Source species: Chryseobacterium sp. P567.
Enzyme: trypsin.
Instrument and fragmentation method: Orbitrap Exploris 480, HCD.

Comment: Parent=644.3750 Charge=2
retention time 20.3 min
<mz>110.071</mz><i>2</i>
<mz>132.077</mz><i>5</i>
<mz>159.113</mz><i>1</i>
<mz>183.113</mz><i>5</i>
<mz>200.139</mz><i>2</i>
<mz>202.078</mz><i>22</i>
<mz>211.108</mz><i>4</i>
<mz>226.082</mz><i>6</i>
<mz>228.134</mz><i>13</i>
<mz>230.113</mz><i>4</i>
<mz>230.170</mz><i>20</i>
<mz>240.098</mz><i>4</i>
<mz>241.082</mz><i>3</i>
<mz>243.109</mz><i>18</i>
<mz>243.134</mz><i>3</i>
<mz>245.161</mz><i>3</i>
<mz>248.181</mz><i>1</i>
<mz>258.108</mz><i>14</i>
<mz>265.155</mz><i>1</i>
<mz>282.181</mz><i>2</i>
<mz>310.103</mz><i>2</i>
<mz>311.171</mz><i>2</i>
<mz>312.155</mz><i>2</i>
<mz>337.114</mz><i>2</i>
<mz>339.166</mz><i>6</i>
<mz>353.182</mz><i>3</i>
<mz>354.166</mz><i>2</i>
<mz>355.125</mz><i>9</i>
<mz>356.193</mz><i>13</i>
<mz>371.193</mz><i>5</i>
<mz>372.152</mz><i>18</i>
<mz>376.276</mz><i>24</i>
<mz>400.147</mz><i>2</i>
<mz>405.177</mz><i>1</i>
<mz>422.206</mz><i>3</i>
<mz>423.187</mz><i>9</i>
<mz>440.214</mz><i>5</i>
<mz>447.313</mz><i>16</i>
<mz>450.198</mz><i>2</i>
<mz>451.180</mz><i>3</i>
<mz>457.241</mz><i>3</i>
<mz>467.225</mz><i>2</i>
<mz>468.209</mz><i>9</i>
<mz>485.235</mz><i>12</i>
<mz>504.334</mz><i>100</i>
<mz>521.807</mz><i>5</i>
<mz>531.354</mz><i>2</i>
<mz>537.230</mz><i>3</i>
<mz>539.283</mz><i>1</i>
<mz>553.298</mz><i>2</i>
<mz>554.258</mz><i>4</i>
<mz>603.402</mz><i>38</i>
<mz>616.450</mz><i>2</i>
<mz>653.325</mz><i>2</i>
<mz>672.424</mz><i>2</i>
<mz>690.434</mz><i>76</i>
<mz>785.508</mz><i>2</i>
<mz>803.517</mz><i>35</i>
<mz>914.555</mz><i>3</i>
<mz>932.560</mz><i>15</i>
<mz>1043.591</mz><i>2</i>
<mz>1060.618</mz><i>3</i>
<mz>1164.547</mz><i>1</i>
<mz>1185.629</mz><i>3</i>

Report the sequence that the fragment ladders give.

From precursor m/z 644.3750 and charge 2+, the neutral mass comes to 1286.735 Da.

y-ion ladder, read starting at the C-terminus, from H2O plus a proton (19.018):
y1 376.276: +357.258 = K(+229.16)
y2 447.313: +71.037 = A
y3 504.334: +57.021 = G
y4 603.402: +99.068 = V
y5 690.434: +87.032 = S
y6 803.517: +113.083 = L/I
y7 932.560: +129.043 = E
y8 1060.618: +128.058 = Q
Subtract the last y ion from the whole peptide (MH+): 227.12 = maybe A + R, or L/I + N, or Q + V; order not shown

Starting from a proton (1.007), the b series reads from the N-terminus:
b2 228.134: +227.127 = maybe A + R, or L/I + N, or Q + V; order not shown
b3 356.193: +128.059 = Q
b4 485.235: +129.042 = E

Combined: <227.127>QELSVGAK(+229.16). These steps give only the mass of each gap. Any L could be I.

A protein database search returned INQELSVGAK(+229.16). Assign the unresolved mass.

227.127 Da is IN, whose residues add up to 227.127.
The peptide's calculated mass is 1286.740 Da.

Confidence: very strong, 99%
Fragment matches: 200.139: a2, 211.108: b2-NH3, 228.134: b2, 230.113: internal QE-CO, 230.170: tag ion, 240.098: internal QE-H2O, 243.109: internal NQ, 243.134: internal EL, 258.108: internal QE, 339.166: b3-NH3, 353.182: internal QEL-H2O, 356.193: b3, 371.193: internal QEL, 372.152: internal NQE, 376.276: y1, 447.313: y2, 457.241: a4, 467.225: b4-H2O, 468.209: b4-NH3, 485.235: b4, 504.334: y3, 521.807: y8-H2O^2, 603.402: y4, 672.424: y5-H2O, 690.434: y5, 785.508: y6-H2O, 803.517: y6, 914.555: y7-H2O, 932.560: y7, 1043.591: y8-NH3, 1060.618: y8